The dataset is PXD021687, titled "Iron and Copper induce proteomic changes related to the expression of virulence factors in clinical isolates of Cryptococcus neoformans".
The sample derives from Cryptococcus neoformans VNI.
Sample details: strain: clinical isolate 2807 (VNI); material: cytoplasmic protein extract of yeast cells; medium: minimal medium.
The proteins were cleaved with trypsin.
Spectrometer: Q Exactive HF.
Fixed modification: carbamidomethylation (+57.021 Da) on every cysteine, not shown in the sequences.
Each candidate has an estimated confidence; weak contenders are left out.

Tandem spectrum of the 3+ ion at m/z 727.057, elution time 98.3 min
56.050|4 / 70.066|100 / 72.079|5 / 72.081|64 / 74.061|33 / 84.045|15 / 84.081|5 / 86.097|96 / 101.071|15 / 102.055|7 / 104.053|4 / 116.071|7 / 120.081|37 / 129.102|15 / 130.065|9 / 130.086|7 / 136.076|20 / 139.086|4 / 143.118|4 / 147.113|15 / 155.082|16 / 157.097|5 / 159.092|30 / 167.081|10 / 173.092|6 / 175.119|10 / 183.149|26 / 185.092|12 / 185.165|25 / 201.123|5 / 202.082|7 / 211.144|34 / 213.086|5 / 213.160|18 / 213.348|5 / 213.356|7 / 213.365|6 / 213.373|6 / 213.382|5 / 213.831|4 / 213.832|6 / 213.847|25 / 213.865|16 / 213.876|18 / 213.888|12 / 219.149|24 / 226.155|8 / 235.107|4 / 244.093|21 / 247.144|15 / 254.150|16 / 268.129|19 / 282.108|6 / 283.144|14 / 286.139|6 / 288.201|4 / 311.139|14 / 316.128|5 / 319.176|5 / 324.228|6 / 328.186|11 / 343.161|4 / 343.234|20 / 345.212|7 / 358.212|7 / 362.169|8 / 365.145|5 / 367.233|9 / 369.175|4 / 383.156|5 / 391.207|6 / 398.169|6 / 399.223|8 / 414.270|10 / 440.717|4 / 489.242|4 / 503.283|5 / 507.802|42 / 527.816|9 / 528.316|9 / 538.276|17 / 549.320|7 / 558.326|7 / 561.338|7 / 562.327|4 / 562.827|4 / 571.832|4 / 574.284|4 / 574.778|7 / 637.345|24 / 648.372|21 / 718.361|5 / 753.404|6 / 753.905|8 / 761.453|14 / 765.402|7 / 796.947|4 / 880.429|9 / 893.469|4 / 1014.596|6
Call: RAYFVQDPSTPGVLSFAPVK, confident
PTMs: none
Elemental formula: C102H155N25O28
Share of listed intensity explained: 67%
Bond coverage: 14 of 19
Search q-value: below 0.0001
Taxon: Cryptococcus neoformans
Order taken from the database: R1-Y3, P11-V13, P18-V19
Interpreted peaks:
70.07	immonium P
86.10	immonium L/I
72.08	immonium V
507.80	y10++
120.08	immonium F
74.06	y1++
185.17	internal VL-CO
219.15	internal FV-CO
637.35	b5
244.09	internal QD
648.37	y6
343.23	y3
136.08	immonium Y
268.13	internal PST-H2O
213.16	internal VL
538.28	b4
155.08	internal PG
254.15	internal PGV
84.05	immonium Q-NH3
101.07	immonium Q
147.11	y1
247.14	internal FV
129.10	y1-H2O
761.45	y7
311.14	internal YF
283.14	internal YF-CO
185.09	internal PS
414.27	y4
167.08	internal PS-H2O
880.43	b7
367.23	internal PGVL
561.34	y5
558.33	y11++
130.09	y1-NH3
765.40	b6
549.32	y11-H2O++
286.14	internal PST
391.21	b3
1014.60	y10
201.12	internal LS
319.18	b5++
213.09	internal DP
157.10	internal GV
84.08	immonium K-NH3
343.16	internal VQD
235.11	internal AY
440.72	b7++
489.24	b8++
574.28	b10-H2O++